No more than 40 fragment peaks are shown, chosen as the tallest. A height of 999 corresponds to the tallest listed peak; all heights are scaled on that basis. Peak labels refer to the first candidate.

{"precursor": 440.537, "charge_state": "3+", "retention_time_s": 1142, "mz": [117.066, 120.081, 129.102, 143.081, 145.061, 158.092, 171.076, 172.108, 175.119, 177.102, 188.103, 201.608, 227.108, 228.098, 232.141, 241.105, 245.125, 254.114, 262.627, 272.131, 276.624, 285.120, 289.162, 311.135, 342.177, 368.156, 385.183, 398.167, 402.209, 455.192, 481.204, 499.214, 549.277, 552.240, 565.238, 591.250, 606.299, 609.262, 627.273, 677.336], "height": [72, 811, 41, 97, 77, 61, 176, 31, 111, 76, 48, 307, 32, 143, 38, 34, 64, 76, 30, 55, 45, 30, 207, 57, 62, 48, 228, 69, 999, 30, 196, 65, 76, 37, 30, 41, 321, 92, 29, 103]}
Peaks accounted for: 117.07 [a2], 120.08 [immonium F], 143.08 [int P(ox)G-CO], 145.06 [b2], 158.09 [y1-NH3], 171.08 [int P(ox)G], 175.12 [y1], 201.61 [y4^2+], 228.10 [int P(ox)GG], 232.14 [y2], 285.12 [int GGP(ox)G], 289.16 [y3], 385.18 [y4-NH3], 398.17 [int P(ox)GGP(ox)G], 402.21 [y4], 499.21 [int P(ox)GGP(ox)GT], 549.28 [y5], 606.30 [y6], 677.34 [y7]
Top hit: GSP(ox)GGP(ox)GTAGFP(ox)GGR
How sure: leaning
Neutral mass: 1318.589 Da

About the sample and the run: Source species: Mus musculus. The proteins underwent trypsin digestion. Recorded with HCD fragmentation (instrument: LTQ Orbitrap Elite).